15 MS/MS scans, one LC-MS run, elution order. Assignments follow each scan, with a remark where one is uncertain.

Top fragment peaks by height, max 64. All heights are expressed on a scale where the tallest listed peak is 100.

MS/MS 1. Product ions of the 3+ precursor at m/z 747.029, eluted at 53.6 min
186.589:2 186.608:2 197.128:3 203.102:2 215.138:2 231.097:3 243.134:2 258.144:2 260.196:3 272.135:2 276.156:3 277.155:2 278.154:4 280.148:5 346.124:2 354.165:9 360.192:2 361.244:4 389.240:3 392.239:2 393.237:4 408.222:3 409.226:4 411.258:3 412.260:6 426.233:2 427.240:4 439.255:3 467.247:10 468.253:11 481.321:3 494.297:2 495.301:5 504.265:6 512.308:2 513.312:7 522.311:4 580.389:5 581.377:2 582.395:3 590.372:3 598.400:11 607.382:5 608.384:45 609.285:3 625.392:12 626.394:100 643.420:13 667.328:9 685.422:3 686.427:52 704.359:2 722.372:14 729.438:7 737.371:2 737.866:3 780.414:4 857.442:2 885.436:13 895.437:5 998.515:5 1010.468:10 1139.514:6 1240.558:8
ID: KYTSEIYLTEDDLYDIEK at M+1
ID confidence: secure, 99%
Molecular formula: C101H152N20O37; Cleavages seen: 12 of 17; Protein: Titin (PSYICH_LOCUS13344, A0A9P0D1M7)
Fragment annotation: 276.16 y2 | 389.24 y3 | 504.27 y4 | 667.33 y5 | 780.41 y6 | 895.44 y7 | 1010.47 y8 | 1139.51 y9 | 1240.56 y10 | 609.29 b5 | 722.37 b6 | 885.44 b7 | 998.52 b8 | 258.14 y2-H2O | 186.61 y3-NH3(2+) | 704.36 b6-H2O | 857.44 a7

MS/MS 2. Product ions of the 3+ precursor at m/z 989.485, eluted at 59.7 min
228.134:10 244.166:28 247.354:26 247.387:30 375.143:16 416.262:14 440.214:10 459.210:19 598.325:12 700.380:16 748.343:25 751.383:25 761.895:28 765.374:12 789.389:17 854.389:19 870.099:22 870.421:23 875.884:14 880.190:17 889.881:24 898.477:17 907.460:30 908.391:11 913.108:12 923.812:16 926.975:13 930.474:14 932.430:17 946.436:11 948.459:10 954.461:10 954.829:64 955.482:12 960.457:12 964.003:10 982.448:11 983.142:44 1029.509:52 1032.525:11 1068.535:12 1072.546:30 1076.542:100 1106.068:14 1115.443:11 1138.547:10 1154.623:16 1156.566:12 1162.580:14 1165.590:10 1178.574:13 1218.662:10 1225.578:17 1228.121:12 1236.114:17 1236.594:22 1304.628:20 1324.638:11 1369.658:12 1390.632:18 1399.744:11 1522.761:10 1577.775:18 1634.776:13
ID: NLEHDLDNIREQVEEEAEAKADIQR at M+2
ID confidence: favoured, 80%
Fragment annotation: 416.26 y3 | 1178.57 y20(2+) | 1236.11 y21(2+) | 1304.63 y22(2+) | 913.11 y23(3+) | 228.13 b2 | 982.45 b16(2+) | 983.14 parent-NH3(3+)

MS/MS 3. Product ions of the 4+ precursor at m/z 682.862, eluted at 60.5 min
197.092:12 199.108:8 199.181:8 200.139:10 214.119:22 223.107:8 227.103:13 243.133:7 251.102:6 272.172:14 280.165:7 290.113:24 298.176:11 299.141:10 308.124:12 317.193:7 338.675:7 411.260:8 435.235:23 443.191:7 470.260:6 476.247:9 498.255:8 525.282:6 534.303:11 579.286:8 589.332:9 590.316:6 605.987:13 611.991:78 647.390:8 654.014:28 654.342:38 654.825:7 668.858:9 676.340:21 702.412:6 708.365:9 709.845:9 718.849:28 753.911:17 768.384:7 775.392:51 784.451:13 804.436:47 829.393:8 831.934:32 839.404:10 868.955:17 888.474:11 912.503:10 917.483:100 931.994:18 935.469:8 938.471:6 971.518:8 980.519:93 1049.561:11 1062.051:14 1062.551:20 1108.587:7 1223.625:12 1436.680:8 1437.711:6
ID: LALGSYYPSLIIEEEHQHLVYPR at M+1
ID confidence: secure, 99%
Molecular formula: C127H191N31O36; Cleavages seen: 15 of 22; Protein: Epoxide hydrolase (PSYICH_LOCUS5560, A0A9P0GB51)
Fragment annotation: 272.17 y2 | 435.24 y3 | 534.30 y4 | 647.39 y5 | 784.45 y6 | 912.50 y7 | 1049.56 y8 | 525.28 y8(2+) | 1436.68 y11 | 718.85 y11(2+) | 775.39 y12(2+) | 831.93 y13(2+) | 888.47 y14(2+) | 931.99 y15(2+) | 980.52 y16(2+) | 654.01 y16(3+) | 1062.05 y17(2+) | 708.37 y17(3+) | 654.34 y22(4+) | 768.38 b7 | 709.85 y11-H2O(2+) | 971.52 y16-H2O(2+) | 280.17 int(PSL-H2O) | 290.11 int(GSY-H2O) | 298.18 int(PSL) | 308.12 int(GSY) | 411.26 int(PSLI) | 1062.55 y17(2+) 13C

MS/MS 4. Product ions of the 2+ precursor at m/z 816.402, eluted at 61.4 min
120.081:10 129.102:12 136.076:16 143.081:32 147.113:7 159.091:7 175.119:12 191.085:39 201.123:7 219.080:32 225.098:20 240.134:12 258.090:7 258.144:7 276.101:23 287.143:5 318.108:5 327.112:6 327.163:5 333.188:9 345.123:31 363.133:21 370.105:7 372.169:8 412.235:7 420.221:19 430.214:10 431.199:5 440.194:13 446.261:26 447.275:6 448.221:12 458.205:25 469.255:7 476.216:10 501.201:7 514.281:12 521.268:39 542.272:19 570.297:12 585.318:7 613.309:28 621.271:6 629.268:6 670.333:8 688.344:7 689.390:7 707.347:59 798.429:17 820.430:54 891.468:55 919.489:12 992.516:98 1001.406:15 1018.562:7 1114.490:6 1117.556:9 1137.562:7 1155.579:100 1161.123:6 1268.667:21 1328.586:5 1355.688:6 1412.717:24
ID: SMGSLYTALWTSGTR at M+1
ID confidence: secure, 99%
Molecular formula: C71H111N19O23S; Cleavages seen: 12 of 14; Protein: C-type lectin domain-containing protein (PSYICH_LOCUS6389, A0A9P0CQZ1)
Fragment annotation: 175.12 y1 | 333.19 y3 | 420.22 y4 | 521.27 y5 | 707.35 y6 | 820.43 y7 | 891.47 y8 | 992.52 y9 | 1155.58 y10 | 1268.67 y11 | 1355.69 y12 | 1412.72 y13 | 219.08 b2 | 276.10 b3 | 363.13 b4 | 476.22 b5 | 1137.56 y10-H2O | 258.09 b3-H2O | 345.12 b4-H2O | 458.21 b5-H2O | 621.27 b6-H2O | 191.09 a2 | 448.22 a5 | 201.12 int(SL) | 240.13 int(GSL-H2O) | 258.14 int(GSL) | 136.08 imm. Y | 159.09 imm. W

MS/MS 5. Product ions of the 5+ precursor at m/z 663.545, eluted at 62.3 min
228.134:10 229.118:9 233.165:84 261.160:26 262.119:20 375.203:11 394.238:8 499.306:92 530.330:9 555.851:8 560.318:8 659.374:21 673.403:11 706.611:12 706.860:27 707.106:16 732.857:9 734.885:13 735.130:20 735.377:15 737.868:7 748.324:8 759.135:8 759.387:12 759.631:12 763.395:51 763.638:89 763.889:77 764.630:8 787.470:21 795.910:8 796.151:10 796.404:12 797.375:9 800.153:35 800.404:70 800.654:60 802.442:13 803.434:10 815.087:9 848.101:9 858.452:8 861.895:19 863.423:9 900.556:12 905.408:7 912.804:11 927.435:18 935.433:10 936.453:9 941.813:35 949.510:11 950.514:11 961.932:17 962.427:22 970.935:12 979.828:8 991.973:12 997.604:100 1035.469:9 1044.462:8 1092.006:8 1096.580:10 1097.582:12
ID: LFNISGHVNRPC(cam)TVEEEMSIPLKELIER at M+3
ID confidence: probable, 90%
Other possibilities: LFNISGHVN(deam)RPC(cam)TVEEEMSIPLKELIER at M+2 (outside chance, 5%)
Molecular formula: C144H236N40O45S2; Cleavages seen: 14 of 27; Protein: NADH dehydrogenase [ubiquinone] flavoprotein 1, mitochondrial (PSYICH_LOCUS5949, A0A9P0GCY7)
Fragment annotation under the best match: 530.33 y4 | 659.37 y5 | 787.47 y6 | 394.24 y6(2+) | 900.56 y7 | 997.60 y8 | 499.31 y8(2+) | 555.85 y9(2+) | 858.45 y14(2+) | 815.09 y20(3+) | 848.10 y21(3+) | 912.80 y23(3+) | 941.81 y24(3+) | 261.16 b2 | 375.20 b3 | 991.97 b17(2+) | 949.51 y16-H2O(2+) | 1092.01 b19-H2O(2+) | 233.17 a2

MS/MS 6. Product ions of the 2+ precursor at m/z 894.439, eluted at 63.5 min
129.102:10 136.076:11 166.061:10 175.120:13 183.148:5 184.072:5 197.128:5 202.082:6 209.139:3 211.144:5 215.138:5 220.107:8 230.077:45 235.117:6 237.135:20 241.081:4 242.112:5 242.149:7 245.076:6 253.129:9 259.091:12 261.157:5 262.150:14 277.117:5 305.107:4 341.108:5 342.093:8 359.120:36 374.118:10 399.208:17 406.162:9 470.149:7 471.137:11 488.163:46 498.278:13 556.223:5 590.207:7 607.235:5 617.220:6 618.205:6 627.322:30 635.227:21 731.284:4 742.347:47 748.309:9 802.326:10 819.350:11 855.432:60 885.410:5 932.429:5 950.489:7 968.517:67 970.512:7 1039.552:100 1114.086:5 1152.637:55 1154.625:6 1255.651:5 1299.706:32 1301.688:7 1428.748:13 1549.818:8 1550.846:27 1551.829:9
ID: NDEEFLALIDEVHSR at M+1
ID confidence: secure, 99%
Molecular formula: C77H119N21O28; Cleavages seen: 13 of 14; Protein: Fatty acid synthase (PSYICH_LOCUS15116, A0A9P0DBQ1)
Fragment annotation: 175.12 y1 | 262.15 y2 | 399.21 y3 | 498.28 y4 | 627.32 y5 | 742.35 y6 | 855.43 y7 | 968.52 y8 | 1039.55 y9 | 1152.64 y10 | 1299.71 y11 | 1428.75 y12 | 230.08 b2 | 359.12 b3 | 488.16 b4 | 635.23 b5 | 748.31 b6 | 819.35 b7 | 932.43 b8 | 341.11 b3-H2O | 342.09 b3-NH3 | 470.15 b4-H2O | 471.14 b4-NH3 | 617.22 b5-H2O | 618.21 b5-NH3 | 731.28 b6-NH3 | 802.33 b7-NH3 | 202.08 a2 | 607.24 a5 | 209.14 int(VH-CO) | 237.14 int(VH) | 241.08 int(EE-H2O) | 245.08 int(DE) | 259.09 int(EE) | 261.16 int(FL) | 277.12 int(EF) | 374.12 int(DEE) | 406.16 int(EEF)

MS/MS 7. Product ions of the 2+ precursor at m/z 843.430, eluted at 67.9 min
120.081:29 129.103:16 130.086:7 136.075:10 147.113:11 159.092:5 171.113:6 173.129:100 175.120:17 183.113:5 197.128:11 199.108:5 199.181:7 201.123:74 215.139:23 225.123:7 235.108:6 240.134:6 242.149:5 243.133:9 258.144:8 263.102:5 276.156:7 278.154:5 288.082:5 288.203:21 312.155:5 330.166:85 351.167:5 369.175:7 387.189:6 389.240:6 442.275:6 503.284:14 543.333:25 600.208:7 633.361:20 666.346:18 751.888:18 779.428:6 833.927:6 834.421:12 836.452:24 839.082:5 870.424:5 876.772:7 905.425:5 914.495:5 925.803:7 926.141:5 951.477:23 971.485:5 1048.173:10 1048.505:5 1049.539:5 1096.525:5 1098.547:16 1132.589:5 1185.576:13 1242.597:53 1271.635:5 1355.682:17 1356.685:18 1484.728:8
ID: SIEIGSFDGLYNLEK at M+1
ID confidence: secure, 99%
Molecular formula: C76H117N17O26; Cleavages seen: 13 of 14; Protein: Uncharacterized protein (PSYICH_LOCUS6132, A0A9P0CKI1)
Fragment annotation: 147.11 y1 | 276.16 y2 | 389.24 y3 | 503.28 y4 | 666.35 y5 | 779.43 y6 | 836.45 y7 | 951.48 y8 | 1098.55 y9 | 1185.58 y10 | 1242.60 y11 | 1355.68 y12 | 1484.73 y13 | 201.12 b2 | 330.17 b3 | 129.10 y1-H2O | 130.09 y1-NH3 | 258.14 y2-H2O | 183.11 b2-H2O | 312.16 b3-H2O | 173.13 a2 | 833.93 parent-H2O(2+) | 171.11 int(IG) | 215.14 int(IE-CO) | 225.12 int(IE-H2O) | 235.11 int(SF) | 243.13 int(IE) | 263.10 int(FD) | 387.19 int(EIGS) | 120.08 imm. F | 136.08 imm. Y | 834.42 parent-H2O(2+) 13C | 1356.69 y12 13C

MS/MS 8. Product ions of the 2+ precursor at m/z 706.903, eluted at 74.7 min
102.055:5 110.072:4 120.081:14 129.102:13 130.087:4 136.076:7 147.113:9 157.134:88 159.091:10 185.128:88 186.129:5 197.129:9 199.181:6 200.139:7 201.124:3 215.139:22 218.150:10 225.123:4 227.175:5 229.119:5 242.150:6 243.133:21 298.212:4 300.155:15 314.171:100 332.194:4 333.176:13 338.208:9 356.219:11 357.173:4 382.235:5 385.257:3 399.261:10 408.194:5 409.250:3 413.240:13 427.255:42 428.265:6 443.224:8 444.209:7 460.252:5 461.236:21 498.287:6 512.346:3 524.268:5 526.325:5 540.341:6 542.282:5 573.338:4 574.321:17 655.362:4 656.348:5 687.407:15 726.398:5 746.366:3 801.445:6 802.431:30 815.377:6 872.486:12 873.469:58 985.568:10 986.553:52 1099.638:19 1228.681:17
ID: AIEILADIIQN(deam)AK
ID confidence: probable, 95%
Molecular formula: C63H109N15O21; Cleavages seen: 11 of 12; Protein: Mitochondrial-processing peptidase subunit beta (PSYICH_LOCUS8300, A0A9P0CSJ0)
Fragment annotation: 147.11 y1 | 218.15 y2 | 333.18 y3 | 461.24 y4 | 574.32 y5 | 687.41 y6 | 802.43 y7 | 873.47 y8 | 986.55 y9 | 1099.64 y10 | 1228.68 y11 | 185.13 b2 | 314.17 b3 | 427.26 b4 | 540.34 b5 | 726.40 b7 | 129.10 y1-H2O | 130.09 y1-NH3 | 200.14 y2-H2O | 201.12 y2-NH3 | 443.22 y4-H2O | 444.21 y4-NH3 | 409.25 b4-H2O | 157.13 a2 | 399.26 a4 | 512.35 a5 | 199.18 int(IL-CO) | 215.14 int(IE-CO) | 225.12 int(IE-H2O) | 227.18 int(IL) | 229.12 int(DI) | 242.15 int(IQ) | 243.13 int(IE) | 298.21 int(ILA) | 300.16 int(LAD) | 338.21 int(IEI-H2O) | 356.22 int(IEI) | 413.24 int(ILAD) | 102.06 imm. E | 186.13 b2 13C

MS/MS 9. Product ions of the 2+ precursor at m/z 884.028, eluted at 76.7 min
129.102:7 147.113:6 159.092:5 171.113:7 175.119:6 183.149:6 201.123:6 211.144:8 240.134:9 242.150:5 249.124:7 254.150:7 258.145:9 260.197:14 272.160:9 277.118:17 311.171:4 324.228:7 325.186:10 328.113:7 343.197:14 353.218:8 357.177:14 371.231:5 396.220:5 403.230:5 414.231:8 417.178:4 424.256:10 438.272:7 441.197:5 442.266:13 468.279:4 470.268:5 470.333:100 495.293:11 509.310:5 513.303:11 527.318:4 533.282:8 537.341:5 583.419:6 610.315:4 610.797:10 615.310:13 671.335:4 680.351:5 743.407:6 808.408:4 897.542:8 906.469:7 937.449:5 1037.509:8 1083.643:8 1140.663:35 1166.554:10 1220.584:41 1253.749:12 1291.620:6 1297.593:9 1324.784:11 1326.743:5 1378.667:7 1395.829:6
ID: VASLAALGSVENAIPILK at M+1
ID confidence: secure, 99%
Molecular formula: C80H140N20O24; Cleavages seen: 12 of 17; Protein: Pentatricopeptide repeat-containing protein (PSYICH_LOCUS3143, A0A9P0CMI8)
Fragment annotation: 147.11 y1 | 260.20 y2 | 470.33 y4 | 583.42 y5 | 897.54 y8 | 1083.64 y10 | 1140.66 y11 | 1253.75 y12 | 1324.78 y13 | 1395.83 y14 | 171.11 b2 | 258.15 b3 | 371.23 b4 | 442.27 b5 | 513.30 b6 | 129.10 y1-H2O | 240.13 b3-H2O | 353.22 b4-H2O | 424.26 b5-H2O | 495.29 b6-H2O | 183.15 int(IP-CO) | 201.12 int(SL) | 211.14 int(IP) | 242.15 int(ALG) | 254.15 int(ASL-H2O) | 272.16 int(ASL) | 324.23 int(IPI) | 343.20 int(ASLA)

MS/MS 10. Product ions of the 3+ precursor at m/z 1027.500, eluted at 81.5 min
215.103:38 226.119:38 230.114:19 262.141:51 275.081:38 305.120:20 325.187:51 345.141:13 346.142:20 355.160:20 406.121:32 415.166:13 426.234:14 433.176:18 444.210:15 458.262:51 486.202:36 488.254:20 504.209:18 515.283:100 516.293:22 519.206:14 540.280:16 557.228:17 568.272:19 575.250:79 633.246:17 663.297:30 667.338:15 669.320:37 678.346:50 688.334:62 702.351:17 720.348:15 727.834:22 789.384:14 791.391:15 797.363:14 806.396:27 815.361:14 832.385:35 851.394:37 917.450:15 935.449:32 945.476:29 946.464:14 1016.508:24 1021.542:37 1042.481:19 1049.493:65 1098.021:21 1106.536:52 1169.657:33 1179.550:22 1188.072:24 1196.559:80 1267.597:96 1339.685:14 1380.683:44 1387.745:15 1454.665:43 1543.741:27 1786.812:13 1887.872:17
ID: DVMSAALYP(ox)QVTNEYLAFNEQYGPVDK at M+2
ID confidence: probable, 90%
Molecular formula: C138H204N32O46S; Cleavages seen: 18 of 26; Protein: Pyruvate carboxylase (PSYICH_LOCUS11609, A0A9P0CYZ9)
Fragment annotation: 262.14 y2 | 458.26 y4 | 515.28 y5 | 678.35 y6 | 935.45 y8 | 1049.49 y9 | 1196.56 y10 | 1267.60 y11 | 1380.68 y12 | 1543.74 y13 | 1887.87 y16 | 215.10 b2 | 346.14 b3 | 433.18 b4 | 504.21 b5 | 575.25 b6 | 688.33 b7 | 851.39 b8 | 789.38 y7-NH3 | 415.17 b4-H2O | 486.20 b5-H2O | 230.11 int(SAA) | 345.14 int(TNE) | 444.21 int(VTNE)

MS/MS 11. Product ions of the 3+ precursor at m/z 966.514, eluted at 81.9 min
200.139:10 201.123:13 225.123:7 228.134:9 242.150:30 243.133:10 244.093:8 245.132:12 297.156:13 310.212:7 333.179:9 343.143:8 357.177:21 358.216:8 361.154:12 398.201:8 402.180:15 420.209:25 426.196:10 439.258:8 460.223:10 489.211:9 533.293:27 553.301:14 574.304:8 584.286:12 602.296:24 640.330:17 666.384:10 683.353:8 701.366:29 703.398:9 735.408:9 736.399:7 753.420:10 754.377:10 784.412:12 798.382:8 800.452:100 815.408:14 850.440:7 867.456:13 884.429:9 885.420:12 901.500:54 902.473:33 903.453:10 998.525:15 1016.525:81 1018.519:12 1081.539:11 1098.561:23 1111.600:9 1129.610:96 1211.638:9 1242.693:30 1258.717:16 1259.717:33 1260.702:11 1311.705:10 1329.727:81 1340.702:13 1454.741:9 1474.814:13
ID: LQC(cam)SLVNSPVLENISIIDTPGILSGEK at M+1
ID confidence: secure, 98%
Molecular formula: C126H214N32O43S; Cleavages seen: 19 of 26; Protein: Achaete scute target 1 (PSYICH_LOCUS4680, A0A9P0CJ58)
Fragment annotation: 333.18 y3 | 420.21 y4 | 533.29 y5 | 703.40 y7 | 800.45 y8 | 901.50 y9 | 1016.53 y10 | 1129.61 y11 | 1242.69 y12 | 1329.73 y13 | 242.15 b2 | 402.18 b3 | 489.21 b4 | 602.30 b5 | 701.37 b6 | 815.41 b7 | 1098.56 b10 | 1211.64 b11 | 1454.74 b13 | 1111.60 y11-H2O | 1311.71 y13-H2O | 225.12 b2-NH3 | 584.29 b5-H2O | 683.35 b6-H2O | 798.38 b7-NH3 | 884.43 b8-H2O | 885.42 b8-NH3 | 1081.54 b10-NH3 | 574.30 a5 | 200.14 int(NI-CO) | 201.12 int(SL) | 228.13 int(NI) | 243.13 int(LE) | 244.09 int(EN) | 310.21 int(PVL) | 343.14 int(C(cam)SL-H2O) | 357.18 int(LEN) | 361.15 int(C(cam)SL) | 398.20 int(VNSP) | 439.26 int(PVLE) | 460.22 int(C(cam)SLV) | 553.30 int(PVLEN) | 666.38 int(PVLENI)

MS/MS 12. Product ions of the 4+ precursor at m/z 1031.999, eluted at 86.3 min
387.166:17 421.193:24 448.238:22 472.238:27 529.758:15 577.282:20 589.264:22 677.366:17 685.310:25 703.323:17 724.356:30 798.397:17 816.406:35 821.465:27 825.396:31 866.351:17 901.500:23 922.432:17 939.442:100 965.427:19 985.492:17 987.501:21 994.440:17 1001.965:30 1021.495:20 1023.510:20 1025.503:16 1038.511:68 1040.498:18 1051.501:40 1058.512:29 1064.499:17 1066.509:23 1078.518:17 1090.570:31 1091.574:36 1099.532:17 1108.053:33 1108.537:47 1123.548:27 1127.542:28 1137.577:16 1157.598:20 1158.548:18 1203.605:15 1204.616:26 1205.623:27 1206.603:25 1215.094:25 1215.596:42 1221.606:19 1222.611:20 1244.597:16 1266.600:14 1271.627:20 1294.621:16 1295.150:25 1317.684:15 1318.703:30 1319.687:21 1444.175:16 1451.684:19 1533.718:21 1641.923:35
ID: TASVSEGAIGNAYSC(cam)LLDVLVSENKYDEVVNTFEEATK at M+2
ID confidence: probable, 90%
Molecular formula: C178H280N44O66S; Cleavages seen: 17 of 37; Protein: PROP1-like PPR domain-containing protein (PSYICH_LOCUS3063, A0A9P0CKM2)
Fragment annotation: 448.24 y4 | 577.28 y5 | 724.36 y6 | 825.40 y7 | 939.44 y8 | 1038.51 y9 | 1137.58 y10 | 1266.60 y11 | 1001.97 y17(2+) | 1051.50 y18(2+) | 1108.05 y19(2+) | 1215.09 y21(2+) | 1271.63 y22(2+) | 1451.68 y25(2+) | 703.32 b8 | 816.41 b9 | 1058.51 b12 | 922.43 y8-NH3 | 1021.50 y9-NH3 | 1099.53 y19-NH3(2+) | 685.31 b8-H2O | 798.40 b9-H2O | 1040.50 b12-H2O | 1215.60 y21(2+) 13C

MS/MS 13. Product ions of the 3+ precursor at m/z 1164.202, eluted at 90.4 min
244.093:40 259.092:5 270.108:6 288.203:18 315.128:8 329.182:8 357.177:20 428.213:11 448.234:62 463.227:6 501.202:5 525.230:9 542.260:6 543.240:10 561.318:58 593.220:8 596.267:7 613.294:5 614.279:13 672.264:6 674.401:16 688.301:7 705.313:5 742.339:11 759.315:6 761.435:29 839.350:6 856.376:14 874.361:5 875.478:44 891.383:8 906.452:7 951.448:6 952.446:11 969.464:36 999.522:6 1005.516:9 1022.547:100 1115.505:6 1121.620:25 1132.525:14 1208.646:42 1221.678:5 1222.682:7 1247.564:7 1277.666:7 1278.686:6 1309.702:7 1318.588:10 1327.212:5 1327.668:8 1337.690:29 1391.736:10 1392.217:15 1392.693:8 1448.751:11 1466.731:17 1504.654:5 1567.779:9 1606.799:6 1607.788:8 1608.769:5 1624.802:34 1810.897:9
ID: DGAIADAQNLYDAGESSWGTEESVFNSILC(cam)IR at M+2
ID confidence: secure, 99%
Molecular formula: C149H226N40O55S; Cleavages seen: 25 of 31; Protein: Annexin (PSYICH_LOCUS1596, A0A9P0CGE6)
Fragment annotation: 288.20 y2 | 448.23 y3 | 561.32 y4 | 674.40 y5 | 761.44 y6 | 875.48 y7 | 1022.55 y8 | 1121.62 y9 | 1208.65 y10 | 1337.69 y11 | 1466.73 y12 | 1567.78 y13 | 1624.80 y14 | 244.09 b3 | 357.18 b4 | 428.21 b5 | 543.24 b6 | 614.28 b7 | 742.34 b8 | 856.38 b9 | 969.46 b10 | 1132.53 b11 | 1247.56 b12 | 1318.59 b13 | 1504.65 b15 | 1005.52 y8-NH3 | 1606.80 y14-H2O | 1607.79 y14-NH3 | 525.23 b6-H2O | 596.27 b7-H2O | 839.35 b9-NH3 | 951.45 b10-H2O | 952.45 b10-NH3 | 1115.51 b11-NH3 | 329.18 a4 | 259.09 int(EE) | 315.13 int(DAQ)

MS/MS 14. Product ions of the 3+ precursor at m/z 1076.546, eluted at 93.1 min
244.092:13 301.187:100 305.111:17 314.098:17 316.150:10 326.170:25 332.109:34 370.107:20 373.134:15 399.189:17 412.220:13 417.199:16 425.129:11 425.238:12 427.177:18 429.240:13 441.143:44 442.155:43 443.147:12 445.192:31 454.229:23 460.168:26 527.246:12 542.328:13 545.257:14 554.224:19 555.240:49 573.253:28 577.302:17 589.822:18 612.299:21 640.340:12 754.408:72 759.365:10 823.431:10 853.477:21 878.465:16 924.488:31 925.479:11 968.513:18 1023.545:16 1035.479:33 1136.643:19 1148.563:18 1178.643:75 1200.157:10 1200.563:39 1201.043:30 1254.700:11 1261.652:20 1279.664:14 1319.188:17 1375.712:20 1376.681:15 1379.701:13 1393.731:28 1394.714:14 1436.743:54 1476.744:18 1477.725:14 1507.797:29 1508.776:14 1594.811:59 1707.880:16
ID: QDESIPQGTIDFFELINTPIDVPDLQPGK at M+1
ID confidence: favoured, 70%
Other possibilities: QDESIPQGTIDFFELIN(deam)TPIDVPDLQPGK (outside chance, 20%)
Protein: Uncharacterized protein (PSYICH_LOCUS9438, A0A9P0GGM8)
Fragment annotation under the best match: 301.19 y3 | 429.24 y4 | 542.33 y5 | 754.41 y7 | 853.48 y8 | 968.51 y9 | 1178.64 y11 | 589.82 y11(2+) | 640.34 y12(2+) | 1393.73 y13 | 244.09 b2 | 373.13 b3 | 460.17 b4 | 573.25 b5 | 412.22 y4-NH3 | 1375.71 y13-H2O | 1319.19 y24-NH3(2+) | 442.16 b4-H2O | 443.15 b4-NH3 | 555.24 b5-H2O | 545.26 a5 | 314.10 int(DES-H2O) | 326.17 int(PID) | 332.11 int(DES) | 425.24 int(PIDV) | 445.19 int(DESI) | 454.23 int(PDLQ) | 612.30 int(PQGTID)

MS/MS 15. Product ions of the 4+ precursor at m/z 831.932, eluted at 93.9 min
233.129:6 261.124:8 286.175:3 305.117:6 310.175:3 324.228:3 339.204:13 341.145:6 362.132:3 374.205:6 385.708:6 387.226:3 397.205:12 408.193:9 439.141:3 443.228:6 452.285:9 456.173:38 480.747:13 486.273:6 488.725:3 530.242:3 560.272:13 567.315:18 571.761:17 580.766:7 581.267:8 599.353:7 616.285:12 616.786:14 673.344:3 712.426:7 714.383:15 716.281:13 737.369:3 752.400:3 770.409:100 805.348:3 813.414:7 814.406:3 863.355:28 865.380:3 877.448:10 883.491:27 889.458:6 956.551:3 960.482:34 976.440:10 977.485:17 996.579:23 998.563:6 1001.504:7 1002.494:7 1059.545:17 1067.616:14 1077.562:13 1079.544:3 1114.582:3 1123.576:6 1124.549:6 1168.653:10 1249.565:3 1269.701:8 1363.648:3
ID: FPQLLDYTVPNEDPYFLTTALIPLYSYK at M+3
ID confidence: probable, 90%
Other possibilities: FPQLLDYTVPN(deam)EDPYFLTTALIPLYSYK at M+2 (outside chance, 10%)
Molecular formula: C161H233N31O45; Cleavages seen: 14 of 27
Fragment annotation under the best match: 310.18 y2 | 397.21 y3 | 560.27 y4 | 770.41 y6 | 385.71 y6(2+) | 883.49 y7 | 996.58 y8 | 1067.62 y9 | 1168.65 y10 | 1269.70 y11 | 486.27 b4 | 599.35 b5 | 714.38 b6 | 877.45 b7 | 1077.56 b9 | 752.40 y6-H2O | 960.48 b8-H2O | 1059.55 b9-H2O | 233.13 int(PY-CO) | 261.12 int(PY) | 286.18 int(TAL) | 324.23 int(LIP) | 339.20 int(PQL) | 341.15 int(PNE) | 374.21 int(PLY) | 387.23 int(LTTA) | 408.19 int(PYF) | 452.29 int(PQLL) | 456.17 int(PNED) | 567.32 int(PQLLD)

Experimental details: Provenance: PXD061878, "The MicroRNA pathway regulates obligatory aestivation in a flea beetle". Organism of origin: Psylliodes chrysocephalus. Conditions of this sample: material: whole body, adult females (pool of 4). The digesting enzyme was trypsin. Spectra from Q Exactive, fragmentation method HCD.